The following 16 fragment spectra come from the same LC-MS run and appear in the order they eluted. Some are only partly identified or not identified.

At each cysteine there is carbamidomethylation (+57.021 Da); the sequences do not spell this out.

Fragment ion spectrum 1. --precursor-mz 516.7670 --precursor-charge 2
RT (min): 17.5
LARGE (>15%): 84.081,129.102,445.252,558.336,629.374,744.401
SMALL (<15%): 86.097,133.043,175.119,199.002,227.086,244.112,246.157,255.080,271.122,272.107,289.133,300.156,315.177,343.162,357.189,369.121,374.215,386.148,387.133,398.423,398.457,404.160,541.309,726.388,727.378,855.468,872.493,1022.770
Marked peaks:
immonium K-NH3 84.08
immonium L/I 86.10
a1 133.04
y1 175.12
y2 246.16
b2-H2O 271.12
b2-NH3 272.11
b2 289.13
int(DAL) 300.16
y3-NH3 357.19
y3 374.22
b3-H2O 386.15
b3-NH3 387.13
b3 404.16
y4 445.25
y5-NH3 541.31
y5 558.34
y6 629.37
y7-H2O 726.39
y7-NH3 727.38
y7 744.40
y8-NH3 855.47
y8 872.49
Best match: CKDALAQAR (confidence 0.99)
Error: +1.2 ppm
Backbone bonds with an ion: 8 of 8
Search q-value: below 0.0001
Order not shown by the fragments: none

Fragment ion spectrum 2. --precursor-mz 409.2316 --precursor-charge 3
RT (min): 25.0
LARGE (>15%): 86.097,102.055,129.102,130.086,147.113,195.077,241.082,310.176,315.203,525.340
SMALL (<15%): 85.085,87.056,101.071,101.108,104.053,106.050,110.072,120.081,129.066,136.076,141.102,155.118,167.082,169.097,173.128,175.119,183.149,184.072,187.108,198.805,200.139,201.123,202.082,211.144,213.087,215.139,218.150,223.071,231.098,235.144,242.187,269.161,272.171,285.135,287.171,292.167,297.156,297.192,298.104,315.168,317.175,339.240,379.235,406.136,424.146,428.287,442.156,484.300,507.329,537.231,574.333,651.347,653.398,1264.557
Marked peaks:
immonium L/I 86.10
immonium K 101.11
a1 102.06
y1-H2O 129.10
y1-NH3 130.09
int(PA-CO) 141.10
y1 147.11
int(PA) 169.10
int(PL-CO) 183.15
int(GGS-H2O) 184.07
y2-H2O 200.14
y2-NH3 201.12
int(GGS) 202.08
int(PL) 211.14
y2 218.15
a2 231.10
b2-H2O 241.08
int(LK) 242.19
y3-H2O 297.19
b3-H2O 298.10
int(GGSL) 315.17
y3 315.20
int(LKP) 339.24
int(PLPA) 379.24
y4 428.29
b5-H2O 442.16
y10²⁺ 484.30
y5 525.34
Best match: EEGGSLKPLPAK (confidence 0.99)
Error: +1.3 ppm
Backbone bonds with an ion: 6 of 11
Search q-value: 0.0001
Order not shown by the fragments: G3-K7

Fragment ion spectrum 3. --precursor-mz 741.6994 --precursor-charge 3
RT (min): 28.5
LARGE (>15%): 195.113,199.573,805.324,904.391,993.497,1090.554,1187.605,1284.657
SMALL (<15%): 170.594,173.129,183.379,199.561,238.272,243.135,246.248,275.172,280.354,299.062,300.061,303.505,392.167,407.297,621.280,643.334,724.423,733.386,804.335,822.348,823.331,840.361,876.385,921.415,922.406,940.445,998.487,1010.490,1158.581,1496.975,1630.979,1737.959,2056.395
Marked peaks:
int(PP) 195.11
y2 275.17
b6-H2O 621.28
y7 733.39
b8-H2O 822.35
b8-NH3 823.33
b8 840.36
b9-H2O 921.42
b9-NH3 922.41
y9 993.50
y19-H2O²⁺ 1010.49
y10 1090.55
y11 1187.61
y12 1284.66
Best match: QGNHTTNSVPPPPYSATQAQK (confidence 0.90)
Error: +2.1 ppm
Backbone bonds with an ion: 7 of 20
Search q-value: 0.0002
Order not shown by the fragments: Q1-S8, P13-Y14, S15-A19, Q20-K21

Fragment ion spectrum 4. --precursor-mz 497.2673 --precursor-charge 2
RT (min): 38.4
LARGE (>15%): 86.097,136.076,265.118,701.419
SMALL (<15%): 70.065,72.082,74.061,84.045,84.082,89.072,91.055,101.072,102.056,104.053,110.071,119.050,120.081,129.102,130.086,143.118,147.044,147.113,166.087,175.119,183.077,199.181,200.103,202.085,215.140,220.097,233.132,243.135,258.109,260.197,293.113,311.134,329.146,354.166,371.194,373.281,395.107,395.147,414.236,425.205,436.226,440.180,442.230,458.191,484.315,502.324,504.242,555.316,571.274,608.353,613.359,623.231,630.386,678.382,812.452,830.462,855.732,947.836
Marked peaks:
immonium E-H2O 84.05
immonium K-NH3 84.08
immonium L/I 86.10
immonium Q 101.07
immonium E 102.06
y1-H2O 129.10
y1-NH3 130.09
immonium Y 136.08
y1 147.11
int(AQ) 200.10
int(EL-CO) 215.14
int(EL) 243.14
int(QE) 258.11
y2 260.20
a2 265.12
b2 293.11
int(EAQ-H2O) 311.13
int(EAQ) 329.15
int(QEL) 371.19
y3 373.28
int(AQEL) 442.23
int(EAQE) 458.19
y4-H2O 484.32
y4 502.32
y5-NH3 613.36
y5 630.39
y6 701.42
y7-H2O 812.45
y7 830.46
Best match: YEAQELLK (confidence 0.99)
Error: +2.2 ppm
Backbone bonds with an ion: 7 of 7
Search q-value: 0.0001
Order not shown by the fragments: none

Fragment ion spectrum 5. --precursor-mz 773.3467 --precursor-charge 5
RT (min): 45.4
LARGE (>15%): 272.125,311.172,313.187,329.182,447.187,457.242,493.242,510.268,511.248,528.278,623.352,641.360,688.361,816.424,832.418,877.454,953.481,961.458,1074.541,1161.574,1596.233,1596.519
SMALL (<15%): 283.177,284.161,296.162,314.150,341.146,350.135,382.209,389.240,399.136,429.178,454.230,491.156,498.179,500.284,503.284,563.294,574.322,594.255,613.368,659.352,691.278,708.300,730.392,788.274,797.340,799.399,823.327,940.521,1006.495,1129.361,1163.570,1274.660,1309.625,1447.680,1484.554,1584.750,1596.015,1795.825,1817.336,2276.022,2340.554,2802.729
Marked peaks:
b3-H2O 311.17
int(IQA) 313.19
b3 329.18
int(SFD) 350.14
y3 389.24
int(PSFD) 447.19
b4 457.24
int(NDNM(+15.99)) 491.16
a5 500.28
y4 503.28
b5-H2O 510.27
b5-NH3 511.25
b5 528.28
y5 574.32
int(PSFDF) 594.26
a6 613.37
b6-H2O 623.35
b6 641.36
y6 688.36
int(PSFDFN) 708.30
y7-NH3 799.40
y7 816.42
y8 953.48
y11 1309.63
y15 1795.83
Best match: NTIQAIPSFDFNDNM(+15.99)NDNPDHHNNQHQNANELK (confidence 0.90)
Error: +4.8 ppm
Backbone bonds with an ion: 12 of 32
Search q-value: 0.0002
Order not shown by the fragments: N1-I3, P7-N18, P19-H22, N23-Q25, E31-K33
Another precursor seems to contribute: AEALSIETNAELER (2+), giving b3 272.13, y7 832.42, y8 961.46, y9 1074.54, y10 1161.57, y11 1274.66

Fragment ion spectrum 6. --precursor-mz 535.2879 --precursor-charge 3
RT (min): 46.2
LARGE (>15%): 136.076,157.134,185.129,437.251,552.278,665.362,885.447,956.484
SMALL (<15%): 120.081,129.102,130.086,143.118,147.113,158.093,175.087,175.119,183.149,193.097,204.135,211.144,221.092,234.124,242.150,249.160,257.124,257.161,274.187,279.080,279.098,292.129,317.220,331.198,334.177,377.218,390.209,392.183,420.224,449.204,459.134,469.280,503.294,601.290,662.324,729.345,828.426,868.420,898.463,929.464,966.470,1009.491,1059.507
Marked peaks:
immonium F 120.08
y1-H2O 129.10
y1-NH3 130.09
y1 147.11
y2 204.14
a2 234.12
y3 317.22
y8²⁺ 437.25
y6-NH3 601.29
Best match: NFQLEVVRGEDIGK (confidence 0.90)
Error: +3.3 ppm
Backbone bonds with an ion: 4 of 13
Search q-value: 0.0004
Order not shown by the fragments: N1-V6, V7-D11

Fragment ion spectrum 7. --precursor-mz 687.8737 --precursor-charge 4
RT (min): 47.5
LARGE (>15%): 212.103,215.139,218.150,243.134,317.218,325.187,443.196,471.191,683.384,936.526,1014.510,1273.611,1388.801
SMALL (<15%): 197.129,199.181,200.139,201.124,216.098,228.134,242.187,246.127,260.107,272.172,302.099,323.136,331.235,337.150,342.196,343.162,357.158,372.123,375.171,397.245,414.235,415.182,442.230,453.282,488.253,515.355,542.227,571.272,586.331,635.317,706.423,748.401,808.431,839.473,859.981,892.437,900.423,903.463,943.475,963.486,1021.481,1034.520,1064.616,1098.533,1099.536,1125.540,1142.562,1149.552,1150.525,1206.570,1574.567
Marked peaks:
b2-H2O 197.13
b2 215.14
int(PNL) 325.19
y6²⁺ 342.20
b3-H2O 357.16
b3 375.17
int(PNLK) 453.28
b4 488.25
y5 586.33
y6 683.38
y8 839.47
b8-H2O 900.42
y9 936.53
y10 1064.62
y13 1388.80
Best match: LTCLSQSQLSLEPNLKPGVPGERPK (confidence 0.90)
Error: +0.6 ppm
Backbone bonds with an ion: 9 of 24
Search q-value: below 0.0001
Order not shown by the fragments: L1-T2, S5-E12, P13-L15, G18-V19, G21-K25

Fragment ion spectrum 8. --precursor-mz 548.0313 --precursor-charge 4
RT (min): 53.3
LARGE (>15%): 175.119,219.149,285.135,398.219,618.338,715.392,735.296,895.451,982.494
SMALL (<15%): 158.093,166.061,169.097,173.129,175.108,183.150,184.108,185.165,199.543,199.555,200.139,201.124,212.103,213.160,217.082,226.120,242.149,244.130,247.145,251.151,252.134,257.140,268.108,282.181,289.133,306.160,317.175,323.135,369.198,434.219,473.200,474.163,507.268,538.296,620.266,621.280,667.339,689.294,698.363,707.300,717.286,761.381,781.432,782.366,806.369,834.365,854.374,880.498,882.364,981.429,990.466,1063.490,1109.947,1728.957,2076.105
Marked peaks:
y1-NH3 158.09
int(PA) 169.10
y1 175.12
int(PN-CO) 184.11
int(PN) 212.10
int(IQ) 242.15
int(HL) 251.15
a2 257.14
int(PAI) 282.18
b2 285.14
y2-NH3 289.13
y2 306.16
b3 398.22
y3 434.22
y5 618.34
y6-NH3 698.36
y6 715.39
b6 806.37
Best match: FHLYNMKEPNISPAIQMR (confidence 0.99)
Error: +1.8 ppm
Backbone bonds with an ion: 8 of 17
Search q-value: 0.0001
Order not shown by the fragments: F1-H2, Y4-M6, K7-S12, A14-I15
Another precursor seems to contribute: ISLDELYSR (2+), giving b2 201.12, y4 538.30, y5 667.34, y6 782.37, y7 895.45

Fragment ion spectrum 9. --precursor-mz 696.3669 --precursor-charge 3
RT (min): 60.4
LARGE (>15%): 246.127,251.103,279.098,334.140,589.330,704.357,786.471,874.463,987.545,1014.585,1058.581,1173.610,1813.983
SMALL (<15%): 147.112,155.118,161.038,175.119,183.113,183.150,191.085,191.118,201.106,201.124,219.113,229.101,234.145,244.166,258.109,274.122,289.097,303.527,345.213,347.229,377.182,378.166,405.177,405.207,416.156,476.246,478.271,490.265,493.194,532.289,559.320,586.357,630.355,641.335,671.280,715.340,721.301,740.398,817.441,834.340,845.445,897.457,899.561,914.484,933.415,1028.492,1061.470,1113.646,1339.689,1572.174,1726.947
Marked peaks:
y1 175.12
a2 246.13
b2 274.12
y4 532.29
y7-NH3 897.46
y7 914.48
b11 1173.61
y15 1726.95
y16 1813.98
Best match: CISSGLLTVLEPERPYPR (confidence 0.90)
Error: -4.4 ppm
Backbone bonds with an ion: 5 of 17
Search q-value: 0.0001
Order not shown by the fragments: C1-I2, S4-E11, P12-R14, P15-P17
Another precursor seems to contribute: SMSIHDYVQCQVYMLSK (3+), giving y1 147.11, y2 234.15, y3 347.23, y4 478.27, y5 641.34, b6 671.28, y6 740.40, b8 933.42, y8 1028.49, b9 1061.47

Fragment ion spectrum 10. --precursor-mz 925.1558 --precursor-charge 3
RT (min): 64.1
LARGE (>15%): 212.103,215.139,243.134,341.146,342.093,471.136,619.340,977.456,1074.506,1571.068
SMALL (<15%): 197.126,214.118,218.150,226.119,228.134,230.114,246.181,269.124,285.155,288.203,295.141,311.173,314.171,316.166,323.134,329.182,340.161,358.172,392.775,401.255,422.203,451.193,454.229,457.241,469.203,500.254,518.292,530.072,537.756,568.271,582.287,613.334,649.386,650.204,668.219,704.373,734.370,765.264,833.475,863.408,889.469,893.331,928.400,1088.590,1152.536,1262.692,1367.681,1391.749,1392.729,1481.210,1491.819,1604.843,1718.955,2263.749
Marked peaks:
a2 215.14
b2 243.13
y2 246.18
b3 314.17
b5-H2O 454.23
b6-H2O 582.29
y7 833.48
y10 1262.69
y13 1604.84
Best match: IEAGTQVQQTLNVECLRPFTEIVK (confidence 0.90)
Error: -0.9 ppm
Backbone bonds with an ion: 6 of 23
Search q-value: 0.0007
Order not shown by the fragments: I1-E2, G4-L11, N12-E14, C15-R17, P18-I22, V23-K24

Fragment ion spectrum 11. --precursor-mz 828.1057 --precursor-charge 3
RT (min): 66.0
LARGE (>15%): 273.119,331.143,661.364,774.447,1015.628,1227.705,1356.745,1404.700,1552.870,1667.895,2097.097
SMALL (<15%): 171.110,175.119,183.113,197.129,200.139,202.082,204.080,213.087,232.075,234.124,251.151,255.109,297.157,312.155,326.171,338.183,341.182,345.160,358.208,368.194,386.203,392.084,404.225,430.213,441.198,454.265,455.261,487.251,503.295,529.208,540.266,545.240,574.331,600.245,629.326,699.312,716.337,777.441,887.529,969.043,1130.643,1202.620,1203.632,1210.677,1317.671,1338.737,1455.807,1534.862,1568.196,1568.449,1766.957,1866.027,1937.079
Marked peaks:
y1 175.12
int(PV) 197.13
int(SN) 202.08
int(CA-CO) 204.08
int(DP) 213.09
int(CA) 232.08
b3-H2O 255.11
b3 273.12
int(VDP) 312.16
int(PVE) 326.17
int(CAV) 331.14
int(PDK) 341.18
int(ICA) 345.16
a4 358.21
b4-H2O 368.19
b4 386.20
y3 404.23
int(CAVV) 430.21
int(DPVE) 441.20
int(PDKI) 454.27
y4 503.30
b5-NH3 529.21
y5 574.33
b6-NH3 600.25
y6 661.36
b7-NH3 699.31
b7 716.34
y7 774.45
y8 887.53
y18²⁺ 969.04
y9 1015.63
y10 1130.64
y11-NH3 1210.68
y11 1227.71
y12-H2O 1338.74
y12 1356.75
y13 1455.81
y14-H2O 1534.86
y14 1552.87
y15 1667.90
y16 1766.96
y17 1866.03
y18 1937.08
y19 2097.10
Best match: ASNICAVVDPVEPDKILSAVTQR (confidence 0.99)
Error: +2.2 ppm
Backbone bonds with an ion: 19 of 22
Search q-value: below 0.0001
Order not shown by the fragments: A1-N3, T21-Q22

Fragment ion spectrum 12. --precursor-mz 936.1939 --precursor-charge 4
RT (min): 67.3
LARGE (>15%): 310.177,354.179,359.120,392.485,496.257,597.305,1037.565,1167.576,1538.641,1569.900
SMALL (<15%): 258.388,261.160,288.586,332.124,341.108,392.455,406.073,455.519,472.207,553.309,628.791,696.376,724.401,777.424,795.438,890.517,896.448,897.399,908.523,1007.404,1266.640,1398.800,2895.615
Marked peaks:
y2 310.18
int(END-H2O) 341.11
int(PQQ) 354.18
int(END) 359.12
int(LEND) 472.21
y3 496.26
y4 597.31
y5 696.38
b6 724.40
b7-H2O 777.42
b7 795.44
b8-H2O 890.52
y7 896.45
b8 908.52
b9 1037.57
y9 1167.58
b11 1266.64
Best match: ELKPQQALENDELVTFECEVSDRDAEVTWYK (confidence 0.90)
Error: -1.4 ppm
Backbone bonds with an ion: 11 of 30
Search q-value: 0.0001
Order not shown by the fragments: E1-Q6, N10-D11, E12-D22, R23-D24, A25-E26, Y30-K31

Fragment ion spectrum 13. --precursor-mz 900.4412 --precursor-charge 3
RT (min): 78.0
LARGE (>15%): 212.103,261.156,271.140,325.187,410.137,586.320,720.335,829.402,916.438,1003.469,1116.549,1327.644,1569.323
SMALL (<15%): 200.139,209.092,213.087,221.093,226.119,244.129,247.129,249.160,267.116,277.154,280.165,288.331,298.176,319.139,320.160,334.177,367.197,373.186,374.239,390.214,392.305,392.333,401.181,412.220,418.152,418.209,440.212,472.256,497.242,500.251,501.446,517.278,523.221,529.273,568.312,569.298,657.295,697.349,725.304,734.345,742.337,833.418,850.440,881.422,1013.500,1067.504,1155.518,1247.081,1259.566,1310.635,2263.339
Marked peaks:
int(PN) 212.10
int(PD) 213.09
int(GY) 221.09
y2-NH3 244.13
int(YL-CO) 249.16
y2 261.16
b3 271.14
int(YL) 277.15
int(GNF) 319.14
int(VGY) 320.16
int(IPN) 325.19
int(GYL) 334.18
y3 374.24
a4 390.21
b4-NH3 401.18
int(YMD) 410.14
int(PNLS) 412.22
b4 418.21
int(DIPN) 440.21
int(GYLY) 497.24
b5-NH3 500.25
b5 517.28
int(LYMD) 523.22
y5-H2O 568.31
y5-NH3 569.30
y5 586.32
y6-H2O 697.35
b7-NH3 720.34
y7 829.40
b8-NH3 833.42
b8 850.44
y8 916.44
y9 1003.47
b9 1013.50
y10 1116.55
b11 1259.57
y12-NH3 1310.64
y12 1327.64
Best match: VGNFVGYLYMDIPNLSSNEPDINK (confidence 0.99)
Error: +2.6 ppm
Backbone bonds with an ion: 14 of 23
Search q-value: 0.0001
Order not shown by the fragments: V1-N3, G6-L8, M10-D11, P13-N14, N18-E19, P20-D21, N23-K24

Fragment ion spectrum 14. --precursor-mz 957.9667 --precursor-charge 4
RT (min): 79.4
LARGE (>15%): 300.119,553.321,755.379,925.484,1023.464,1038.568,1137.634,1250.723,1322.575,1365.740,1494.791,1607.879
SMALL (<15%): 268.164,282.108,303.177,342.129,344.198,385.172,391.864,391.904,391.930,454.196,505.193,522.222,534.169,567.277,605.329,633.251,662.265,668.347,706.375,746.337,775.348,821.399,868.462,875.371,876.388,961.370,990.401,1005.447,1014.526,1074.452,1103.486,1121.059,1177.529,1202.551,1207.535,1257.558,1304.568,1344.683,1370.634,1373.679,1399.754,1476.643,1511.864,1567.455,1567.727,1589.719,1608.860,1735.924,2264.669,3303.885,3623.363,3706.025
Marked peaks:
int(PGL) 268.16
int(SDP-H2O) 282.11
int(SDP) 300.12
y2 303.18
int(PDE) 342.13
b3-H2O 344.20
int(PSDPG) 454.20
int(PDEY) 505.19
y4 553.32
int(PSDPGL) 567.28
b5 605.33
int(PDEYQ) 633.25
y5 668.35
b6 706.38
int(PDEYQL) 746.34
y6 755.38
b7 821.40
y7 868.46
y8 925.48
b9-H2O 1005.45
y17²⁺ 1014.53
b9 1023.46
y9 1038.57
b10-NH3 1103.49
y10 1137.63
b11 1207.54
y11 1250.72
b12-H2O 1304.57
b12 1322.58
y12 1365.74
b14 1476.64
y13 1494.79
b15 1589.72
y14 1607.88
y15 1735.92
Best match: FTIKDTDSDPSDPGLPDEYQLEDLVLGISDHIQR (confidence 0.99)
Error: -0.0 ppm
Backbone bonds with an ion: 22 of 33
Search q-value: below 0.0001
Order not shown by the fragments: F1-D5, S8-D9, P10-S11, P13-G14, P16-D17, E18-Y19, H31-I32, Q33-R34

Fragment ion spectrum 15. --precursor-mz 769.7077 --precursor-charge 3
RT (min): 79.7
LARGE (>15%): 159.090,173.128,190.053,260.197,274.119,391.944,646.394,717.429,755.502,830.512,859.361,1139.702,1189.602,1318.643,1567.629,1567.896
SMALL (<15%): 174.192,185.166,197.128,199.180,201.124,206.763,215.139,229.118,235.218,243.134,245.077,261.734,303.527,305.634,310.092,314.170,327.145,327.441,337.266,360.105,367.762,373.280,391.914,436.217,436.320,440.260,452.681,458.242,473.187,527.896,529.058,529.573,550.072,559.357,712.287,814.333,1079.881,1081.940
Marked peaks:
immonium W 159.09
a2 201.12
b2 229.12
y2 260.20
int(ELA) 314.17
int(EDD) 360.11
y3 373.28
int(LASW) 458.24
int(IEDD) 473.19
y4 559.36
y5 646.39
b7-NH3 712.29
y6 717.43
y7 830.51
b8-NH3 859.36
y10 1189.60
y11 1318.64
Best match: IDTNNNGFIEDDELASWILK (confidence 0.90)
Error: -2.3 ppm
Backbone bonds with an ion: 9 of 19
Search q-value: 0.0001
Order not shown by the fragments: I1-D2, T3-I9, D11-E13, L19-K20

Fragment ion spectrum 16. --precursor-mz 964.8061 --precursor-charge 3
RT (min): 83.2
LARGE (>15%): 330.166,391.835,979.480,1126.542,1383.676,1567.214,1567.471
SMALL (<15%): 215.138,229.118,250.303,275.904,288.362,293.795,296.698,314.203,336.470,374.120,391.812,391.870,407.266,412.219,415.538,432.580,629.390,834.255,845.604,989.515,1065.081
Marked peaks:
b2 215.14
b3 330.17
int(DEE) 374.12
y3 407.27
y8 979.48
y9 1126.54
y12 1383.68
Best match: TLDLVDSTTDYALTGSIFAQDEEFIK (confidence 0.60); else anything else (confidence 0.40)

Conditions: The sample material stems from Schistosoma mansoni. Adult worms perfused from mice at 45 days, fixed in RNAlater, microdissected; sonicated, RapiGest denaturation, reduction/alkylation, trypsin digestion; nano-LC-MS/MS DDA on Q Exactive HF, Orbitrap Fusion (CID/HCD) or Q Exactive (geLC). Conditions of this sample: material: esophageal fragment; time: adult, 45 days after mouse infection. Proteins were proteolysed with trypsin.